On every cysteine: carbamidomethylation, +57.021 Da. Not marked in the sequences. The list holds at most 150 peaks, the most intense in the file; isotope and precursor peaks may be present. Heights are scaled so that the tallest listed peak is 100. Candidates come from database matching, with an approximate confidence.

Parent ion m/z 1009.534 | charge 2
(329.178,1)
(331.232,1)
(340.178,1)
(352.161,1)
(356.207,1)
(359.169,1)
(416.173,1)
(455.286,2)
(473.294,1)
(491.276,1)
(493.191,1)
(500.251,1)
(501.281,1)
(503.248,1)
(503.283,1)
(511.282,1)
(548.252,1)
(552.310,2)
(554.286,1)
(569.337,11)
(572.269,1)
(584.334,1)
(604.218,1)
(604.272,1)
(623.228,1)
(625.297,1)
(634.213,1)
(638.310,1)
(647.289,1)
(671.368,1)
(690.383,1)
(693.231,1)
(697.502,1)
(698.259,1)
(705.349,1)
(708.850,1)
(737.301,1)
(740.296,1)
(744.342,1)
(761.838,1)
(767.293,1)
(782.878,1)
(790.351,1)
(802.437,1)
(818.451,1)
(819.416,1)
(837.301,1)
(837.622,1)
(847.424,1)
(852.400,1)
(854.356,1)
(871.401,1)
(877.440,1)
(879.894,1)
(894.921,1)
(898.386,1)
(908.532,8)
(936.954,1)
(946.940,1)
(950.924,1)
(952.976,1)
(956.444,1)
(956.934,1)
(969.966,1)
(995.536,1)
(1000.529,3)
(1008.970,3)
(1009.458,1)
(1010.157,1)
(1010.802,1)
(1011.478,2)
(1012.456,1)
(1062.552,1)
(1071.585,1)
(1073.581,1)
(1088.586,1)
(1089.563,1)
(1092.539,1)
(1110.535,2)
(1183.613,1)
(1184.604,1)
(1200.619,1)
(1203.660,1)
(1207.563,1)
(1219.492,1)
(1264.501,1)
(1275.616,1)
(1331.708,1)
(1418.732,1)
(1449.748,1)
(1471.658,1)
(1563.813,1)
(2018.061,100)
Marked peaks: 569.337: y5 | 908.532: y8 +PNK | 1071.585: y9 +Y | 1200.619: y10 +E | 708.850: y12²⁺ +SE | 952.976: y16²⁺ | 455.286: b4 | 1110.535: b9 | 1207.563: b10 +P | 1449.748: b12 +NK | 552.310: y5-NH3 | 1183.613: y10-NH3 | 584.334: b5-H2O | 671.368: b6-H2O | 1092.539: b9-H2O | 1000.529: precursor-H2O²⁺ | 2018.061: precursor | 493.191: internal-EFSE
Sequence: LVIEFSEEYPNKPPTVR, 90%
Chemical formula: C93H144N22O28 | Calculated monoisotopic mass: 2017.0520 Da | Bond coverage: 8 of 16 | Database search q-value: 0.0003 | Species: Mus musculus | Order not fixed by the main ion series: V2-E4, S6-E7, N11-K12, P13-R17

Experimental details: The material is from Mus musculus. Sperm lysed in 8 M urea with protease inhibitors, sonicated, BCA-quantified, trypsin-digested, TMT-labelled; UPLC coupled to timsTOF Pro; MaxQuant search against UniProt mouse. Conditions of this sample: material: sperm from caudal epididymis; time: 8 weeks old; multiplexed genotypes: Tmem232 knockout and wild type. Protein cleavage by trypsin. Spectra from timsTOF Pro. Note that fragments of known charge are reported as if singly charged.